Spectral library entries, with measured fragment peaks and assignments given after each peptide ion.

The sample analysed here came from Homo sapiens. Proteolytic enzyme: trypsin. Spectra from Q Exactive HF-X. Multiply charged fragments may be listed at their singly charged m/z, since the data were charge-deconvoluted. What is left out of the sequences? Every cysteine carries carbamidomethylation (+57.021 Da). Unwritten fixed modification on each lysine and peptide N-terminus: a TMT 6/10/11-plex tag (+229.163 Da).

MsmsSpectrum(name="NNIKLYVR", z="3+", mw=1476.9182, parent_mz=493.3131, mz_array=np.array([104.053, 110.072, 120.081, 136.076, 158.093, 173.150, 175.119, 186.153, 188.160, 230.171, 248.181, 268.150, 301.208, 313.246, 331.219, 372.245, 376.276, 386.261, 443.283, 458.255, 547.369, 574.323, 598.256, 645.361, 759.403, 900.604, 904.640, 928.599, 1013.688, 1020.621, 1041.685, 1169.677, 1176.752, 1204.748, 1248.753, 1305.778, 1319.851, 1322.797, 1477.922, 1477.981]), intensity_array=np.array([10, 20, 16, 20, 7, 6, 47, 6, 7, 100, 7, 6, 6, 6, 8, 9, 16, 8, 35, 13, 18, 31, 11, 20, 12, 5, 6, 32, 9, 6, 26, 6, 10, 16, 5, 7, 31, 66, 72, 23]), annotation=["", "", "", "Imm-Y", "y1-NH3", "", "y1", "", "", "whole tag", "", "", "", "", "", "", "", "", "", "b2", "", "", "", "", "", "a4", "", "b4", "a5", "", "b5", "", "a6", "b6", "", "", "", "", "precursor", ""])
ID confidence: 99%